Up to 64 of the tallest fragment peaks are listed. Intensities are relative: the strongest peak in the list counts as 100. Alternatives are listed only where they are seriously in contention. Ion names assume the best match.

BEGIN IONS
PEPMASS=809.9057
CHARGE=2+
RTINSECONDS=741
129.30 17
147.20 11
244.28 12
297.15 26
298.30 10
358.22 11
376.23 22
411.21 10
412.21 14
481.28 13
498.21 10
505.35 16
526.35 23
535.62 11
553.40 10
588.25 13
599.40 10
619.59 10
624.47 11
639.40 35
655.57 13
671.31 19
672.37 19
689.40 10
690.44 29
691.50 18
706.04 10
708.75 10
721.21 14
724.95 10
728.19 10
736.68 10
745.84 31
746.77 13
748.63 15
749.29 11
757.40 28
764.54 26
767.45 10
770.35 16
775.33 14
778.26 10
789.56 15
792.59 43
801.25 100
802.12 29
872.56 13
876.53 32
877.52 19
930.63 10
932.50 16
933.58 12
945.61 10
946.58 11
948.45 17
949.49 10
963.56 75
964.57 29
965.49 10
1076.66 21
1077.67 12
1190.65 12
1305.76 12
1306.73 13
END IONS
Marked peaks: prec-H2O 2+ 801.25, y8 963.56, b6-NH3 639.40, y7 876.53, y13 2+ 745.84, y8 M+1 964.57, y5 690.44, b3-NH3 297.15, y3 376.23, y9 1076.66, y7 M+1 877.52, y4 505.35, y6 789.56, b4-NH3 412.21, y9 M+1 1077.67, y10 1190.65, y11 1305.76, y8-NH3 946.58, y1 147.20, y3-H2O 358.22, b4-H2O 411.21
Sequences that fit:
- QGQDNLSSVK[+57.0215]ETQK	fairly high
Modifications: carbamidomethylation on K10 | Monoisotopic mass: 1617.7958 Da | Share of listed intensity explained: 47% | Bonds covered: 11 of 13 | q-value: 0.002 | Species: Homo sapiens | Measured neutral mass: 1617.797 Da

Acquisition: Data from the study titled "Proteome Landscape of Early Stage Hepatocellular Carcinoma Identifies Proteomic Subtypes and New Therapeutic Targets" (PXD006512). The sample under study is from Homo sapiens. Proteolytic enzyme: trypsin. Instrument: Orbitrap Fusion; fragmentation: HCD. Fragment masses are of low resolution, good to about 0.5 m/z.